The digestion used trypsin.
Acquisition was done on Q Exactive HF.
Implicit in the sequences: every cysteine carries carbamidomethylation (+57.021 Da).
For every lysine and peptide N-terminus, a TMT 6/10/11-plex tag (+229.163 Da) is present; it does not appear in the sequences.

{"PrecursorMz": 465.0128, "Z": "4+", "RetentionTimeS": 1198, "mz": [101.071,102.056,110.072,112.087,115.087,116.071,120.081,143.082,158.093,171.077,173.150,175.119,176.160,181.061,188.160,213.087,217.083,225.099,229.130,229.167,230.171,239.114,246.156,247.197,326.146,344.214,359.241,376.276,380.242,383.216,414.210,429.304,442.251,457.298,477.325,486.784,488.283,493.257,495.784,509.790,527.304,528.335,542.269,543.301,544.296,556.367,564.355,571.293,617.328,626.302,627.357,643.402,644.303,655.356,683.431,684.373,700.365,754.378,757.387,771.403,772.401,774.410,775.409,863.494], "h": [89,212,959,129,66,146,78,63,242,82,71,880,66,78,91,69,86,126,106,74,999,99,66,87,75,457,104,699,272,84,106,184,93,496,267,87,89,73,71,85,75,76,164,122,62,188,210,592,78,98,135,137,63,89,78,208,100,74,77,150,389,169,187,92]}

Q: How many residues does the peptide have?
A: It has 13 residues.

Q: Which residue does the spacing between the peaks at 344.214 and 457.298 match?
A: The two peaks differ by 113.084; this matches leucine or isoleucine (L/I), residue mass 113.084.

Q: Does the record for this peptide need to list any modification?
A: Nope.

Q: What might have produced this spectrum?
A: NLVSHTHSSTSTK (0.99)

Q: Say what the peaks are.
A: 110.072 is imm(H); 230.171 is whole tag; 326.146 is int SHT; 344.214 is b1; 376.276 is y1; 429.304 is a2; 457.298 is b2; 477.325 is y2; 509.790 is b7^2; 544.296 is b8-18^2; 556.367 is b3; 564.355 is y3; 643.402 is b4; 863.494 is b6-18

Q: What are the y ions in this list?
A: y1, y2 and y3.